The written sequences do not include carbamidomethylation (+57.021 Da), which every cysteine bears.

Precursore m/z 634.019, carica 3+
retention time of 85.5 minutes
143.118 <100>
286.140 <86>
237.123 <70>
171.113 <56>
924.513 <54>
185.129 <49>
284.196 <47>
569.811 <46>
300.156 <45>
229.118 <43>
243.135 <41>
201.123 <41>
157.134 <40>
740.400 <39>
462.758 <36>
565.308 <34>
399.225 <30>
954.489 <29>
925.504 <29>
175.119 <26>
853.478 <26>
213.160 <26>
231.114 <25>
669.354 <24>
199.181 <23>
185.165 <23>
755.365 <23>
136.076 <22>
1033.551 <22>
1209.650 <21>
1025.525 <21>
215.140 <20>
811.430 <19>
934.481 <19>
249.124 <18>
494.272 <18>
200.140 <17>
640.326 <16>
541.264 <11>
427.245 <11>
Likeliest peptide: VAAKPGD(+14.02)SLAVDAVILEFA (prob. 30%); or VAAK(+14.02)PGDSLAVDAVILEFA (prob. 10%); or anything else (prob. 60%)
Marked peaks (best match): 143.118 a2, 171.113 b2, 237.123 y2, 284.196 internal-LAV, 286.140 internal-AVD, 399.225 internal-LAVD, 427.245 b9 2+, 462.758 b10 2+, 569.811 b12 2+, 740.400 b8, 853.478 b9, 924.513 b10, 1209.650 b13

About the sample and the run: Sample source (organism): Hyphomicrobium sp. MC8b. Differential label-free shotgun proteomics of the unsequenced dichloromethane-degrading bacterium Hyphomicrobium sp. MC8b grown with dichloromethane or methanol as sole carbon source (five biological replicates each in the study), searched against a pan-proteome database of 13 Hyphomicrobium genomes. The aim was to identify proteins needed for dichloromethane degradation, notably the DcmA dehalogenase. Protein digestion was performed with trypsin. Measurements were performed with Q Exactive HF as the instrument.